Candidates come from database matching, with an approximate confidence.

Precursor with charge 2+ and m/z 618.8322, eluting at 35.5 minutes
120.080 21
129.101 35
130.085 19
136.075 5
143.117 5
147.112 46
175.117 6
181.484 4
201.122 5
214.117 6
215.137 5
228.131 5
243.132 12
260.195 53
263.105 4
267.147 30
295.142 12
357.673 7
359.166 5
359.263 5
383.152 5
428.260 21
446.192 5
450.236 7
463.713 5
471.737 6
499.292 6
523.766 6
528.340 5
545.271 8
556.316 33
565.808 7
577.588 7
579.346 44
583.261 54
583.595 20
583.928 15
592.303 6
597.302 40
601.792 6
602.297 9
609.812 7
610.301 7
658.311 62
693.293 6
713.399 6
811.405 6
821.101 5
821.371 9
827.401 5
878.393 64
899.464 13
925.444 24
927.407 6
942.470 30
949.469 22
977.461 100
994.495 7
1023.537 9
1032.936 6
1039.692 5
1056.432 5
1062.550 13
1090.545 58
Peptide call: (cam)-RLSEDYGVLK (prob. 70%) or RLSE(cam)DYGVLK (prob. 5%) or RLSED(cam)YGVLK (prob. 5%) or other (prob. 20%)
Measured neutral mass: 1235.650 Da
Explained peaks under the best match: b8 977.461 | b7 878.393 | b5 658.311 | b9 1090.545 | y2 260.195 | y1 147.112 | y5 579.346 | y1-H2O 129.101 | a8 949.469 | y1-NH3 130.085 | a9 1062.550 | b6 821.371 | y9 1023.537 | imm. Y 136.075 | y3 359.263 | internal LS 201.122

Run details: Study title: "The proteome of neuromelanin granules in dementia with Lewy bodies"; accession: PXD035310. The sample was prepared from Homo sapiens. Exploratory study of the proteome of neuromelanin granules and the surrounding substantia nigra tissue, isolated by laser microdissection from post-mortem brains of dementia with Lewy bodies cases and healthy controls. Global label-free data-dependent proteomics was validated by targeted parallel reaction monitoring. Digestion: trypsin. The instrument was Orbitrap Fusion Lumos, and the fragmentation method was HCD.